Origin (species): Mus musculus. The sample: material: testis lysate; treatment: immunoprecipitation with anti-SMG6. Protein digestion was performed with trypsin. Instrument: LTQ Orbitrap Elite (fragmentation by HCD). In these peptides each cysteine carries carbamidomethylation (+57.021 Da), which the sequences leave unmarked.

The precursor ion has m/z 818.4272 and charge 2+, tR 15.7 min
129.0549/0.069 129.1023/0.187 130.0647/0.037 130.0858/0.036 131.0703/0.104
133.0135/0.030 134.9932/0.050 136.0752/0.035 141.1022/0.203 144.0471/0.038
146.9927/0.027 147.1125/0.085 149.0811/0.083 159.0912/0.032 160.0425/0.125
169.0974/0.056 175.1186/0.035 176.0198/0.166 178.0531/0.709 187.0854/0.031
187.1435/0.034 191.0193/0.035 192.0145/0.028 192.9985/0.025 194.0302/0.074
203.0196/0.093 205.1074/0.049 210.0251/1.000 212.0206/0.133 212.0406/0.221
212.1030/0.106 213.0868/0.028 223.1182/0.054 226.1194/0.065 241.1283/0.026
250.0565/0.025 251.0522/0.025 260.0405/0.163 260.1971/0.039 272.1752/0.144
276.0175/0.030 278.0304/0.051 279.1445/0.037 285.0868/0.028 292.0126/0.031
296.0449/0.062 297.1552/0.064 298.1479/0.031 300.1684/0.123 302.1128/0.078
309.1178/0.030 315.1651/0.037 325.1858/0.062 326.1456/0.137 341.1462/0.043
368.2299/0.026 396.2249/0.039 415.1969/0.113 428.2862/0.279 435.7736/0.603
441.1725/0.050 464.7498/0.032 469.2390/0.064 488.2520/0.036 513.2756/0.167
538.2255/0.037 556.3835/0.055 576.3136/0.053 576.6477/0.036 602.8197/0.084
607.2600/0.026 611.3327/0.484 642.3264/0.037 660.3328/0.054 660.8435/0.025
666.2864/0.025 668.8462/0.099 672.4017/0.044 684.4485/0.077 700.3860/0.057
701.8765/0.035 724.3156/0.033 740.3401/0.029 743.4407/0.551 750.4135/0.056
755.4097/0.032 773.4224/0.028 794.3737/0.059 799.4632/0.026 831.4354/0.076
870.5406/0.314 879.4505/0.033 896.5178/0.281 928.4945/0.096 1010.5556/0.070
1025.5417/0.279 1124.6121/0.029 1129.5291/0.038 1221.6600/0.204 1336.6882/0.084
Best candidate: LWDPNNPDQKPALK
Confidence in the match: confident, 99%
Share of listed intensity explained: 29%; Bond coverage: 11 of 13; Protein: Telomerase-binding protein EST1A (Smg6, P61406); Location: 454-467; Protein's organism: Mus musculus; Neutral mass: 1634.840 Da; Order taken from the database: L1-W2, P11-A12
Peak labels:
129.10	y1-18
130.09	y1-17
147.11	y1
159.09	imm W
260.20	y2
272.18	a2
300.17	b2
326.15	int PNN
341.15	int PDQ
415.20	b3
428.29	y4
441.17	int DPNN
469.24	int PDQK
538.23	int PNNPD
556.38	y5
602.82	y11-17^2
611.33	y11^2
660.33	y12-17^2
666.29	int PNNPDQ
668.85	y12^2
684.45	y6
740.34	b6
799.46	y7
896.52	y8
1010.56	y9
1124.61	y10
1221.66	y11
1336.69	y12